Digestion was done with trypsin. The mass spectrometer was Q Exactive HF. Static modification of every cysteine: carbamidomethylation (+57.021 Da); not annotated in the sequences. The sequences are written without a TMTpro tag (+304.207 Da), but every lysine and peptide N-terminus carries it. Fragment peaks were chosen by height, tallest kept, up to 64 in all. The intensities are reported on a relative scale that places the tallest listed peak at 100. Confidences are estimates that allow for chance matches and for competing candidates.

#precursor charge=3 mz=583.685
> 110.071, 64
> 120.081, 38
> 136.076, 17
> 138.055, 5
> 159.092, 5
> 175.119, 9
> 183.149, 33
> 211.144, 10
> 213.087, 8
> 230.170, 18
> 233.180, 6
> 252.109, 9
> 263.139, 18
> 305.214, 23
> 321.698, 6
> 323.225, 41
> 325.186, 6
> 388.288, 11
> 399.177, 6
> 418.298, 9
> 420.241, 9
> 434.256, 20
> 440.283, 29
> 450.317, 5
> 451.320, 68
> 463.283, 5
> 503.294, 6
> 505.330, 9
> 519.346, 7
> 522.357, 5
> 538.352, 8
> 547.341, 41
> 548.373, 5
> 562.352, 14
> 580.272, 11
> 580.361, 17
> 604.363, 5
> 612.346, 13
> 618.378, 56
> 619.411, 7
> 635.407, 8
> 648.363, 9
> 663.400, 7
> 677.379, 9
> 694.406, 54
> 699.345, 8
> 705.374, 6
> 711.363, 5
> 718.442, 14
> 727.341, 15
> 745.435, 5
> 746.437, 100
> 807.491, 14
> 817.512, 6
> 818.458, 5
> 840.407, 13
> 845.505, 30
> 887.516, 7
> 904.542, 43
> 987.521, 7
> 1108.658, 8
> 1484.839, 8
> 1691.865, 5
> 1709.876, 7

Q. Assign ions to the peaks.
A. 451.320 = y1 +K, 580.361 = y2 +E, 694.406 = y3 +N, 807.491 = y4 +I, 904.542 = y5 +P, 434.256 = b1 +E, 547.341 = b2 +L, 618.378 = b3 +A, 746.437 = b4 +Q, 845.505 = b5 +V, 562.352 = y2-H2O, 677.379 = y3-NH3, 887.516 = y5-NH3, 519.346 = a2, 718.442 = a4, 817.512 = a5, 183.149 = internal PI-CO, 211.144 = internal PI, 325.186 = internal QVP, 305.214 = intact tag

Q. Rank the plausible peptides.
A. {"ELAQVPINEK": "99%"}

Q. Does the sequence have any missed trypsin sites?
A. Count: 0.

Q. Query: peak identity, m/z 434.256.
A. The peak at m/z 434.256 is b1: the first residue (E), charge 1+.

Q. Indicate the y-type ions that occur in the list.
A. y1, y2, y3, y4 and y5.

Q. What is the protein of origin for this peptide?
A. Phosphodiesterase (Pde8a, Q76KC6), residues 253 to 262.